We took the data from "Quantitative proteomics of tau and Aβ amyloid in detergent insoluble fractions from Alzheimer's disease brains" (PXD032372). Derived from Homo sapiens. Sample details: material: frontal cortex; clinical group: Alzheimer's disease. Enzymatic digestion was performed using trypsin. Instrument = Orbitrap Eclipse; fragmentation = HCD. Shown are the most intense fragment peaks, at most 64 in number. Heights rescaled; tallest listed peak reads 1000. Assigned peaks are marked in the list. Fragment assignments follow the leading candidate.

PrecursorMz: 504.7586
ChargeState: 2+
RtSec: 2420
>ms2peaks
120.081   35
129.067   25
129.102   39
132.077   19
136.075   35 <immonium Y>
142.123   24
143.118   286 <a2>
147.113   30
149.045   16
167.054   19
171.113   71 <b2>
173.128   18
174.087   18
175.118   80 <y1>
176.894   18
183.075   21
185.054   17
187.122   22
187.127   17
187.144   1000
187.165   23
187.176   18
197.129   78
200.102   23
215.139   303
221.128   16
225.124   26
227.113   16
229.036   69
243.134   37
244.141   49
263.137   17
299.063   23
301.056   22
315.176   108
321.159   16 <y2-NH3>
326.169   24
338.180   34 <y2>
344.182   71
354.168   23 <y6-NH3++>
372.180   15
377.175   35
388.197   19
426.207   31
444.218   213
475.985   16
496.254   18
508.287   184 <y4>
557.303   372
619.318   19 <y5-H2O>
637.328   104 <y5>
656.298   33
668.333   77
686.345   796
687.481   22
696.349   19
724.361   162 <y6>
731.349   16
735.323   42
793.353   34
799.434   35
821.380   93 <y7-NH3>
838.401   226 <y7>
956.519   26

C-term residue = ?
It is arginine (R).

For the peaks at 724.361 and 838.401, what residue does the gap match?
Observed difference: 114.040. Matching residue: asparagine (N). Residue mass: 114.043.

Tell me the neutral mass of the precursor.
Applying (m/z − 1.00728) × 2 yields 1007.503 Da.

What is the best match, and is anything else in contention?
1) GLNSEGLYR: high

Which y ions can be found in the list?
y1, y2, y4, y5, y6 and y7.

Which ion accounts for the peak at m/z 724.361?
The peak at m/z 724.361 comes from y6, that is, the last 6 residues (SEGLYR), charge 1+.

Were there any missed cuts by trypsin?
No.